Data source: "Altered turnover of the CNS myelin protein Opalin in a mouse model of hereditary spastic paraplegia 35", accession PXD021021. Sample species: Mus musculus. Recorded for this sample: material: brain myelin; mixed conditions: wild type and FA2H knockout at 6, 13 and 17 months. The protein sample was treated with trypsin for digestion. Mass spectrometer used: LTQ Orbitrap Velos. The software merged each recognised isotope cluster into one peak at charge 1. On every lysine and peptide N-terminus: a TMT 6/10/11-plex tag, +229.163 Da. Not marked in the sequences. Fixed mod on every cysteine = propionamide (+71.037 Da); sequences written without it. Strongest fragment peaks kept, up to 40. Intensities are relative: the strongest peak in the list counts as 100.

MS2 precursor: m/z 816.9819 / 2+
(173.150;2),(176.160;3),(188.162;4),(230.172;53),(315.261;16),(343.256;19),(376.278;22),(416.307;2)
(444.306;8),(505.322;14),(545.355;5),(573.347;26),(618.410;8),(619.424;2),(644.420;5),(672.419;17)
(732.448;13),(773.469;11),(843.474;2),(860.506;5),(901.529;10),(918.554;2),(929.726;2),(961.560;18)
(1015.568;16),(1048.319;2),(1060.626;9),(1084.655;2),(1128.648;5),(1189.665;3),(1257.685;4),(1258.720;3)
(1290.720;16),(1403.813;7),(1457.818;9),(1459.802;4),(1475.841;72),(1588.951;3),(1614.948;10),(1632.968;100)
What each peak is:
376.278 y1 +K
505.322 y2 +E
618.410 y3 +I
732.448 y4 +N
860.506 y5 +Q
961.560 y6 +T
1060.626 y7 +V
1189.665 y8 +E
1290.720 y9 +T
343.256 b1 +L
444.306 b2 +T
573.347 b3 +E
672.419 b4 +V
773.469 b5 +T
901.529 b6 +Q
1015.568 b7 +N
1128.648 b8 +I
1257.685 b9 +E
843.474 y5-NH3
315.261 a1
416.307 a2
545.355 a3
644.420 a4
1632.968 prec
230.172 tag ion
First choice: LTEVTQNIEK
How sure: very high, 99%
Formula: C66[13C]8H127N15[15N]2O23
Calculated monoisotopic mass: 1631.9500 Da
Precursor mass error: -0.4 ppm
Share of listed intensity explained: 76%
Cleavages seen: 9 of 9
Protein: Formin-binding protein 1 (Fnbp1, Q80TY0)
Residues: 457-466
Species: Mus musculus
Neutral mass: 1631.949 Da